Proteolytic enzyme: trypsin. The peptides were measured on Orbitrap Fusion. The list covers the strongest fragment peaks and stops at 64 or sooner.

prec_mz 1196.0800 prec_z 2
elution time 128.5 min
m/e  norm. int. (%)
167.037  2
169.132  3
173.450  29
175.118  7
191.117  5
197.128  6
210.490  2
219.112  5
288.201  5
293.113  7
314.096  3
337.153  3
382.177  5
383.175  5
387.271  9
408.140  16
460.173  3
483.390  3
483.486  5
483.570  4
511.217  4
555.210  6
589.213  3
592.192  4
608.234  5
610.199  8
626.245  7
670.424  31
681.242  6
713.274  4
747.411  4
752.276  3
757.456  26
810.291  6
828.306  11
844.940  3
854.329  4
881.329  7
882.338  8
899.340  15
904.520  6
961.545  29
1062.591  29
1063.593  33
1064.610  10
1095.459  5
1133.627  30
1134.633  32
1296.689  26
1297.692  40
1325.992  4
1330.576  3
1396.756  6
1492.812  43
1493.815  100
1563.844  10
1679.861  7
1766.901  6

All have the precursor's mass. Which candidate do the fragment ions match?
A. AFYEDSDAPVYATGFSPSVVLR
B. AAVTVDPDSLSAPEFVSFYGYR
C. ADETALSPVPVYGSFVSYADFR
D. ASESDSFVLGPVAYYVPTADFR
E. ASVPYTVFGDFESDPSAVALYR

Answer: A
Compare the matched b and y ions: 20 for A, 1 for B, 1 for C, 1 for D and 1 for E.

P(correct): 99%
Annotation: 175.118 y1 | 288.201 y2 | 387.271 y3 | 670.424 y6 | 757.456 y7 | 904.520 y8 | 961.545 y9 | 1062.591 y10 | 1133.627 y11 | 1296.689 y12 | 1492.812 y14 | 1563.844 y15 | 219.112 b2 | 382.177 b3 | 511.217 b4 | 626.245 b5 | 713.274 b6 | 828.306 b7 | 899.340 b8 | 1095.459 b10 | 608.234 b5-H2O | 810.291 b7-H2O | 881.329 b8-H2O | 191.117 a2 | 169.132 internal PV-CO | 197.128 internal PV | 293.113 internal YE | 408.140 internal YED | 555.210 internal FYED | 882.338 b8-H2O 13C | 1063.593 y10 13C | 1134.633 y11 13C | 1297.692 y12 13C